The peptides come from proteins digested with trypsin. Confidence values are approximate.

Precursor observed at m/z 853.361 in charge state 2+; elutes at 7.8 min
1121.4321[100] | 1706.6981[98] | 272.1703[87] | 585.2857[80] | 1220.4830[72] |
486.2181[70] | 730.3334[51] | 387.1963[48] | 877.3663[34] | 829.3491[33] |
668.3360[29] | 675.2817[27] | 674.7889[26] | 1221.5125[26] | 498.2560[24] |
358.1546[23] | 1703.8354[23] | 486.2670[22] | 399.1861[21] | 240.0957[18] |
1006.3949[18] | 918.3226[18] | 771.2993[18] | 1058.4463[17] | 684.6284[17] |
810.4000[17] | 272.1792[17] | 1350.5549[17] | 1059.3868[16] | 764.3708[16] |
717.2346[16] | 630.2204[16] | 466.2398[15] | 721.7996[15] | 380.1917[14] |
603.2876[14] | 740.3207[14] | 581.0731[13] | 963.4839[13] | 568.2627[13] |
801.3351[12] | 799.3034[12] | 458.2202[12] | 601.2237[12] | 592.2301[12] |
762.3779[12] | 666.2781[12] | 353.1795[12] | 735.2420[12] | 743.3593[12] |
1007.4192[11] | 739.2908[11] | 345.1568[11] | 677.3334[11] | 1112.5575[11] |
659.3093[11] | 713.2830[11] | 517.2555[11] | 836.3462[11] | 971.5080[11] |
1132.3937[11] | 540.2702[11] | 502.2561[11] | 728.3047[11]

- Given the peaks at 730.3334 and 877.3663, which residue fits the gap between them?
  The two peaks differ by 147.0329; this matches methionine (M) with oxidation, residue mass 147.0354.

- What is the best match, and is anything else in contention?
  DLEQVDEM[Oxidation]DEVDPR
P(correct): 99%
Next best: -

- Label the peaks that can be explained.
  {"y2": 272.17, "b3": 358.15, "y3": 387.20, "a4": 458.22, "b4": 486.22, "y4": 486.27, "b5-NH3": 568.26, "b5": 585.29, "y11-NH3++": 666.28, "y11++": 674.79, "y6": 730.33, "y12++": 739.29, "b7": 829.35, "y7": 877.37, "y8": 1006.39, "y9": 1121.43, "y10": 1220.48}

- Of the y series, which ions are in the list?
  y2, y3, y4, y6, y7, y8, y9, y10, y11 and y12.

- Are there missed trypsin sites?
  No site was missed.

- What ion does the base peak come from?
  The signal at m/z 1121.4321 is annotated y9: the last 9 residues (DEMDEVDPR), charge 1+.